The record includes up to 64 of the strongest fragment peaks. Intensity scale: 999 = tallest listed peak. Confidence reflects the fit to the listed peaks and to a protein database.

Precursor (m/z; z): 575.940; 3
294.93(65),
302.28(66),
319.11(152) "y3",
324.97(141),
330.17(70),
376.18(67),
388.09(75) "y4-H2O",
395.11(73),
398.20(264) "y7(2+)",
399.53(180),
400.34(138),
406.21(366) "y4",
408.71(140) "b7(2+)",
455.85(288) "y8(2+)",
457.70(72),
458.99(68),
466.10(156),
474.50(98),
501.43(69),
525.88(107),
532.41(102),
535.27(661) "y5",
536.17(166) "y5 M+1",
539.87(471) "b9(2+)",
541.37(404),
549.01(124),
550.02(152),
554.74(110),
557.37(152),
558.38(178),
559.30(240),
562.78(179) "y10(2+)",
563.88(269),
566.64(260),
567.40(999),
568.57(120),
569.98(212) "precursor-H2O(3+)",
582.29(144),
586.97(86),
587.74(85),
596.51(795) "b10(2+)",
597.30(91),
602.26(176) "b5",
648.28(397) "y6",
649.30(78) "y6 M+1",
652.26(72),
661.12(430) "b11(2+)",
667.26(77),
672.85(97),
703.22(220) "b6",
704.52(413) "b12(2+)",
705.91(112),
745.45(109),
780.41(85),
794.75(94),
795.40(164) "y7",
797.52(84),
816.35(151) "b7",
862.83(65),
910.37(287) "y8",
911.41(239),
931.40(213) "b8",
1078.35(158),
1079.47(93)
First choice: MNVQETIDFIESN(deam)GK, 0.95
Mods: deamidation on N13
Chemical formula: C73H116N18O28S
Observed mass: 1724.798 Da
Residues whose order the peaks leave open: M1-E5, N13-K15

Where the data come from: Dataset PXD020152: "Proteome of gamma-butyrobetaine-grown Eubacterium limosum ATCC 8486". The biological material was derived from Eubacterium limosum. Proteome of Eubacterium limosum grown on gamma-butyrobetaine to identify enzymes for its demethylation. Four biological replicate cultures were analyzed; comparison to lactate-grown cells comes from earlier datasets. The proteins were cleaved with trypsin. Mass spectrometer used: Orbitrap Fusion. Fragment tolerance: 0.5 m/z.